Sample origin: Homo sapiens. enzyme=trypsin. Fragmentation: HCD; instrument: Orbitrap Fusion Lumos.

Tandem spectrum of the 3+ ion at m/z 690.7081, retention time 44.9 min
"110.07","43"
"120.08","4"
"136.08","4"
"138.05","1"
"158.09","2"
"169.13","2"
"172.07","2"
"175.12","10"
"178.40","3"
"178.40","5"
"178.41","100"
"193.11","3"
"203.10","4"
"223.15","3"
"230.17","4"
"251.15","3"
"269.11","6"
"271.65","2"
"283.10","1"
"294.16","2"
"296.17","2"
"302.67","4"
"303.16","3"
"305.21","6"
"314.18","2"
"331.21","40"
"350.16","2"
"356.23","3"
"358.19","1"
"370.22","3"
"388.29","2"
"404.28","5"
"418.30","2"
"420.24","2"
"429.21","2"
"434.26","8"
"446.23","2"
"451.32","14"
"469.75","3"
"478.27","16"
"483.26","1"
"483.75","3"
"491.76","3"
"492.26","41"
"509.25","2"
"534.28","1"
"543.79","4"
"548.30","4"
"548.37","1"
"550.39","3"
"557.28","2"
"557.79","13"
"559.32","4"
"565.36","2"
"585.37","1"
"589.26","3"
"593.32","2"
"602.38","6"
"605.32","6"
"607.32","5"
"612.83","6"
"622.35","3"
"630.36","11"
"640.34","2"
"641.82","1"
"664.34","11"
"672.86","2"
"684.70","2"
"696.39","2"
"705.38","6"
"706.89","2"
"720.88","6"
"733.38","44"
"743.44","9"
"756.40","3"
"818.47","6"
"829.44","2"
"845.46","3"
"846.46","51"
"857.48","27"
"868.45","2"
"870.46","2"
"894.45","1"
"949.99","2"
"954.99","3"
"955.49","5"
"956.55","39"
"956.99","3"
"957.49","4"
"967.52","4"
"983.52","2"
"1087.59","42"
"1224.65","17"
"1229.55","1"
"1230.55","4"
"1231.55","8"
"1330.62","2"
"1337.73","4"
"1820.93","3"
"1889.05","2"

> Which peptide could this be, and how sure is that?
1. (+304.21)-ENGQLHMVNLALDGVR [secure]

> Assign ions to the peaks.
175.12 = y1 | 331.21 = y3 | 446.23 = y4 | 559.32 = y5 | 630.36 = y6 | 743.44 = y7 | 857.48 = y8 | 956.55 = y9 | 1087.59 = y10 | 1224.65 = y11 | 612.83 = y11++ | 1337.73 = y12 | 434.26 = b1 | 548.30 = b2 | 605.32 = b3 | 733.38 = b4 | 846.46 = b5 | 983.52 = b6 | 492.26 = b6++ | 557.79 = b7++ | 607.32 = b8++ | 664.34 = b9++ | 720.88 = b10++ | 756.40 = b11++ | 870.46 = b13++ | 158.09 = y1-NH3 | 314.18 = y3-NH3 | 429.21 = y4-NH3 | 271.65 = y5-NH3++ | 420.24 = y8-H2O++ | 829.44 = b5-NH3 | 483.26 = b6-H2O++ | 483.75 = b6-NH3++ | 705.38 = a4 | 818.47 = a5 | 684.70 = p-H2O+++ | 172.07 = internal NG | 223.15 = internal LH-CO | 251.15 = internal LH | 269.11 = internal HM | 110.07 = imm. H | 305.21 = whole tag

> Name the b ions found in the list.
b1, b2, b3, b4, b5, b6, b7, b8, b9, b10, b11 and b13.

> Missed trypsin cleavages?
No.

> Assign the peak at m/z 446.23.
What appears at m/z 446.23 is y4, namely the last 4 residues (DGVR), charge 1+.